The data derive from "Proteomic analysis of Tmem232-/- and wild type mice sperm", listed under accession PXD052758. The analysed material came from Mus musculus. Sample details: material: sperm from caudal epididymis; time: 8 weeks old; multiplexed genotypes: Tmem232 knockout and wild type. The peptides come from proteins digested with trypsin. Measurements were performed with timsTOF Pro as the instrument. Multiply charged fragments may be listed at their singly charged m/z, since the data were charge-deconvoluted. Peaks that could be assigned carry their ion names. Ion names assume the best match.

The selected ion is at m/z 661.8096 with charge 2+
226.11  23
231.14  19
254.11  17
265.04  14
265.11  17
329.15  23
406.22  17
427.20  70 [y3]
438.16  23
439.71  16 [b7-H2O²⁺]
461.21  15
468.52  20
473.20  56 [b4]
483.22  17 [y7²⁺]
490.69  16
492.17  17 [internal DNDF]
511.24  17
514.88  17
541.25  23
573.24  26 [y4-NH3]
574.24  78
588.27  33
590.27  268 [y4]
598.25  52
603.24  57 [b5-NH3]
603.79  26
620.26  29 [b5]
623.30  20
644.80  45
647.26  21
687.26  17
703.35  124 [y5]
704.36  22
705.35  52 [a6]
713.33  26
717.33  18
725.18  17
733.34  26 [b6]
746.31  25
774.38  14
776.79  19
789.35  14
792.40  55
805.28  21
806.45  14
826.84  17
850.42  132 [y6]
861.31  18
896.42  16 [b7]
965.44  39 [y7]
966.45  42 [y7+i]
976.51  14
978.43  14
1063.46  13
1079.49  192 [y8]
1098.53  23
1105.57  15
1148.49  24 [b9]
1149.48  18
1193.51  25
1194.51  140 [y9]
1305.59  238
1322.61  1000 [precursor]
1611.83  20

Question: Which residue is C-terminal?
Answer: It is arginine (R).

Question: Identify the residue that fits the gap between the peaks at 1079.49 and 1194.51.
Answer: The spacing of 115.02 matches aspartate (D), whose residue mass is 115.03.

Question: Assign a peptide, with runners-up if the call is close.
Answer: KDNDFIYHDR (very high)

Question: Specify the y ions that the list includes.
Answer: y3, y4, y5, y6, y7, y8 and y9.

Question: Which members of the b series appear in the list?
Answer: b4, b5, b6, b7 and b9.

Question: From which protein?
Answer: Programmed cell death 6-interacting protein (Pdcd6ip, Q9WU78), residues 313 to 322.